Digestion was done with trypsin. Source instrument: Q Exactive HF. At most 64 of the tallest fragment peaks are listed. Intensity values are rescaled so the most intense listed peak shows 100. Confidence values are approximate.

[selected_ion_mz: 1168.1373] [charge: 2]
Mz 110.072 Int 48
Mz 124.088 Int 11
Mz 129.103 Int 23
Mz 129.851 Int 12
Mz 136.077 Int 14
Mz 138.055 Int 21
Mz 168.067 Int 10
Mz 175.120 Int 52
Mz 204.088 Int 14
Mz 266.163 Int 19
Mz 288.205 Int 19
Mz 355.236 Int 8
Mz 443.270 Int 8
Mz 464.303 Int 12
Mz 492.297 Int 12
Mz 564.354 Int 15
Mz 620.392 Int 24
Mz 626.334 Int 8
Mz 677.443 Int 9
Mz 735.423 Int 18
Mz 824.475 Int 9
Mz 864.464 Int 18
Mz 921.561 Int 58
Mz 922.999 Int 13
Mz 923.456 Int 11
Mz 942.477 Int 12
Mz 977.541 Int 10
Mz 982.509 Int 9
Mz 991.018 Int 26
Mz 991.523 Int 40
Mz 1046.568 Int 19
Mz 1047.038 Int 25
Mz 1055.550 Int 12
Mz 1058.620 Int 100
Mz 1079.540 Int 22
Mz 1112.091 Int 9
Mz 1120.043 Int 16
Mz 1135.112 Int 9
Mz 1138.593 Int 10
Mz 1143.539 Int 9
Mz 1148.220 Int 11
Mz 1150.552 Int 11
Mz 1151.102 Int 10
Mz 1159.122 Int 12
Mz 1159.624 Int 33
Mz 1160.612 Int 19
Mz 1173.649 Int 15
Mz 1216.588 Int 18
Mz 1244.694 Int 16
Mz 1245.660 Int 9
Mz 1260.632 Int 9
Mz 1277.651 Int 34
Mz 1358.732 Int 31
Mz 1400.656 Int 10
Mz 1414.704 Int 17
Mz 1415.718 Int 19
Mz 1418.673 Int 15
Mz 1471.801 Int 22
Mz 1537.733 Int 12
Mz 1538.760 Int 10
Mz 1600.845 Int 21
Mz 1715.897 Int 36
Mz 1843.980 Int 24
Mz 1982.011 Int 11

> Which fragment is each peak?
y1 (175.120); y2 (288.205); y4 (564.354); y5 (677.443); y7 (921.561); y8 (1058.620); y9 (1173.649); y10 (1244.694); y11 (1358.732); y12 (1471.801); y13 (1600.845); y14 (1715.897); y15 (1843.980); y16^2 (991.018); b3 (355.236); b4 (492.297); b5 (620.392); b6 (735.423); b7 (864.464); b8 (977.541); b11 (1277.651); b12 (1414.704); y16-17^2 (982.509); b11-17 (1260.632); a4 (464.303); parent-18^2 (1159.122); parent-17^2 (1159.624); internal-HK (266.163); immonium H (110.072); immonium Y (136.077); y16^2+i (991.523); b12+i (1415.718)

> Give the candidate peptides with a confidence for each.
ILQHKDELNADHPFIYIIR, probability 99%